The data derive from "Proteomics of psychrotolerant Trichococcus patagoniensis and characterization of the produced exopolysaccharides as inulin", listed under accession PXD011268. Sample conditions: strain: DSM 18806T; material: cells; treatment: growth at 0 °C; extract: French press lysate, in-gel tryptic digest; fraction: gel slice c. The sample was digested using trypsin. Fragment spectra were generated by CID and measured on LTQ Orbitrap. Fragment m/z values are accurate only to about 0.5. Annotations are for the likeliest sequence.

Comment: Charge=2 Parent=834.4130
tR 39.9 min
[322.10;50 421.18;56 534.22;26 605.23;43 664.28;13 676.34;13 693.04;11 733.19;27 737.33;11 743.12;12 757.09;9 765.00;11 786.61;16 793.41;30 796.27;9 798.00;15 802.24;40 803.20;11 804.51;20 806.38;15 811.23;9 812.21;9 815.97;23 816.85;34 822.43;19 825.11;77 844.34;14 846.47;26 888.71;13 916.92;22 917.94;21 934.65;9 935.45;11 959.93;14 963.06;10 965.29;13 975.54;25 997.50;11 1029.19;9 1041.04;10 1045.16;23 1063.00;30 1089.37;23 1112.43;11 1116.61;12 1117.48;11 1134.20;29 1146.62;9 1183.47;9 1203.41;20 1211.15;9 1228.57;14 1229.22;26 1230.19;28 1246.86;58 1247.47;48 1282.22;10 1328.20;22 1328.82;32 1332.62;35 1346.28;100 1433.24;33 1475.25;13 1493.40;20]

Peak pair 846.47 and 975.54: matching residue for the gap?
Delta = 129.07; match: glutamate (E) (residue mass 129.04).

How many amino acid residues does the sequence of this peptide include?
14 residues.

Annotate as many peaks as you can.
1346.28 (b(12)), 825.11 (p-H2O++), 421.18 (y(3)), 322.10 (y(2)), 1247.47 (b(11)), 605.23 (y(5)), 1332.62 (y(11)), 1134.20 (b(10)), 733.19 (y(6)), 534.22 (y(4)), 846.47 (y(7)), 975.54 (y(8)), 1045.16 (b(9)-H2O), 1089.37 (y(9)), 1493.40 (b(13)), 1203.41 (y(10)), 693.04 (b(6))

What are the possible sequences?
SM(ox)TENNELQALVFR
Confidence: 0.99
Competing matches: none

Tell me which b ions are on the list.
b6, b10, b11, b12 and b13.

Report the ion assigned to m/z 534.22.
The identity of the m/z 534.22 peak is y(4): the last 4 residues (LVFR), charge 1+.

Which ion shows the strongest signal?
Peak at m/z 1346.28, assigned b(12): the first 12 residues (SMTENNELQALV), charge 1+.